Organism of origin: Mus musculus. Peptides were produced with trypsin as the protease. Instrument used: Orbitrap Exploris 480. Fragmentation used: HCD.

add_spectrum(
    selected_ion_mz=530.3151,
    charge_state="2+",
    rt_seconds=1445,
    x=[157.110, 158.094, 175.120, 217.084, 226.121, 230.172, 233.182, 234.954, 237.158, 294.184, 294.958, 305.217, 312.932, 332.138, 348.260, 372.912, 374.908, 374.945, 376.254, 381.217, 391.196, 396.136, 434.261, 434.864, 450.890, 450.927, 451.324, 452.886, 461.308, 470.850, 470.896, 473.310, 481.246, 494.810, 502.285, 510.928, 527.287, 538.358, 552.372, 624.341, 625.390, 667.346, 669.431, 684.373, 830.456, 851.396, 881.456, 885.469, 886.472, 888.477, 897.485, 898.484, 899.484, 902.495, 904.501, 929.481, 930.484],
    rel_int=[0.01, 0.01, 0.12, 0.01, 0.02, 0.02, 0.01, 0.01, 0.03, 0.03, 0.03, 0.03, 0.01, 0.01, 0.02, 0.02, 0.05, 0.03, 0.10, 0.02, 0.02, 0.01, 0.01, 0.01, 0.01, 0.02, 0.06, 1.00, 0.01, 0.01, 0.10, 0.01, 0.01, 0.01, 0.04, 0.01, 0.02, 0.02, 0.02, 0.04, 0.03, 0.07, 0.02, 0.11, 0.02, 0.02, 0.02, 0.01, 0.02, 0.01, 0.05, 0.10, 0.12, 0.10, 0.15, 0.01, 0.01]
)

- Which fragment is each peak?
  175.12 = y1; 391.20 = y3; 684.37 = y6; 376.25 = b1; 473.31 = b2; 669.43 = b4; 157.11 = y1-H2O; 158.09 = y1-NH3; 667.35 = y6-NH3; 348.26 = a1; 305.22 = cleaved tag

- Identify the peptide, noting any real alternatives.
  1) [TMTpro]-APPVSER (prob. 90%)

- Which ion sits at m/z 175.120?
  The ion y1 accounts for m/z 175.120: the last residue (R), charge 1+.